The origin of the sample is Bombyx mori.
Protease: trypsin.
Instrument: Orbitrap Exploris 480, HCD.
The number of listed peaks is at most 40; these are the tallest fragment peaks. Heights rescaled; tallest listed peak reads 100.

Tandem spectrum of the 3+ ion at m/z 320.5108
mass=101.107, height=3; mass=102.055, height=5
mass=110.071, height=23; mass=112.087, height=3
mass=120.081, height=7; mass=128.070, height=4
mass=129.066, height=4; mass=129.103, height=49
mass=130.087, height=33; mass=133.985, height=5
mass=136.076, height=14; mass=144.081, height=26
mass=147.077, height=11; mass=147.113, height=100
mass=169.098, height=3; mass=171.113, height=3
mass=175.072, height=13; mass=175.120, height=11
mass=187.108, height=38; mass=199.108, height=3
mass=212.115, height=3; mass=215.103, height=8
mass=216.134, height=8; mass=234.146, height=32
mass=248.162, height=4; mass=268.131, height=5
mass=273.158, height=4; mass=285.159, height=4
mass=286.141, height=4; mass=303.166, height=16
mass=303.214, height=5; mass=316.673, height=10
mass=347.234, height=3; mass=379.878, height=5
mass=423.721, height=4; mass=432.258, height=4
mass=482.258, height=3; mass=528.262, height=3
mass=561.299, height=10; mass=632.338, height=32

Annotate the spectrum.
m/z 175.120: y(1) +R
m/z 303.214: y(2) +K
m/z 432.258: y(3) +E
m/z 561.299: y(4) +E
m/z 632.338: y(5) +A
m/z 316.673: y(5)++
m/z 423.721: y(7)++ +DV
m/z 101.107: immonium K
m/z 102.055: immonium E
m/z 112.087: immonium R-NH3

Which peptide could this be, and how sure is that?
IDVAEEKR (0.99)

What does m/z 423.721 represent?
Assignment for m/z 423.721: y(7)++, i.e. the last 7 residues (DVAEEKR), charge 2+.

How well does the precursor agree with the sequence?
The calculated m/z equals 320.5101; accordingly, the error equals +2.3 ppm.

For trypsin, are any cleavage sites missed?
Missed cleavages: 1; C-terminal to K7.